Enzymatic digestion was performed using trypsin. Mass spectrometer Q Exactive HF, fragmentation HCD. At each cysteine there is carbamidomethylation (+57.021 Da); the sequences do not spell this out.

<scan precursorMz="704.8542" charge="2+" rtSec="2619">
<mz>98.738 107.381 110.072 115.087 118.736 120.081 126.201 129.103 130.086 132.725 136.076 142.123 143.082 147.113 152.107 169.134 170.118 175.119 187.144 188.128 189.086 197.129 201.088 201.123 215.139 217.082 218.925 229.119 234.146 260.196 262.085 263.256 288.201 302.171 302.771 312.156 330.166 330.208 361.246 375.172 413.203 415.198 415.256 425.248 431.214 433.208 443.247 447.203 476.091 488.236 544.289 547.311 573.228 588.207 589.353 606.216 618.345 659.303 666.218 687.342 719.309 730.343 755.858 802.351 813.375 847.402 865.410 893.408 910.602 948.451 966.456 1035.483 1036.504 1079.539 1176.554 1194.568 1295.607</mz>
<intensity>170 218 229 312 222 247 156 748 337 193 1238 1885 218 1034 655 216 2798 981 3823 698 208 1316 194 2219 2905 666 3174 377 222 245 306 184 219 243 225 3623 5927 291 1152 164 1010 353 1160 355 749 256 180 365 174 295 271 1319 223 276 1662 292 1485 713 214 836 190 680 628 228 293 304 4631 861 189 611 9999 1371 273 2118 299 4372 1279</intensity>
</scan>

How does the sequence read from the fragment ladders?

The precursor is at m/z 704.8542, its charge is 2+, and its neutral mass is 1407.694 Da.

y series from the C-terminal end, starting value H2O + H+ (19.018):
y1 147.113: +128.095 = K
y2 260.196: +113.083 = L/I
y3 361.246: +101.050 = T
y 547.311: +186.065 = possibly W, or A + D, or E + G (order not shown)
y 618.345: +71.034 = A
y 865.410: +247.065 = possibly C(+57.02) + S (order not shown)
y 966.456: +101.046 = T
y 1079.539: +113.083 = L/I
y 1194.568: +115.029 = D
y 1295.607: +101.039 = T
Last y -> MH+ (whole peptide): 113.09 = L/I

b-ion ladder, read starting at the N-terminus, from a single proton (1.007):
b2 215.139: +214.132 = possibly L/I + T (order not shown)
b3 330.166: +115.027 = D
b4 443.247: +113.081 = L/I

These singly charged ions give only part of the sequence: LTDLT{247.065}A{186.065}TLK. L is written for L/I.

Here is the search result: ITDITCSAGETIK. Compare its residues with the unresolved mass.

247.065: C[+57.0215]S, 247.063 by calculation
186.065: GE, 186.064 by calculation
Peptide mass: 1407.692 Da (calculated).

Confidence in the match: 0.99
Fragment ions: 966.46 (y9), 330.17 (b3), 865.41 (y8), 1194.57 (y11), 187.14 (a2), 312.16 (b3-H2O), 215.14 (b2), 201.12 (DI-CO internal), 1079.54 (y10), 618.35 (y6), 547.31 (y5), 197.13 (b2-H2O), 1295.61 (y12), 415.26 (a4), 361.25 (y3), 147.11 (y1), 431.21 (TDIT internal), 129.10 (y1-H2O), 217.08 (TD internal), 948.45 (y9-H2O), 229.12 (DI internal), 130.09 (y1-NH3), 262.09 (TC internal), 847.40 (y8-H2O), 1176.55 (y11-H2O), 433.21 (y8(2+)), 260.20 (y2), 302.17 (a3), 189.09 (TD-CO internal), 443.25 (b4), 375.17 (ITC internal)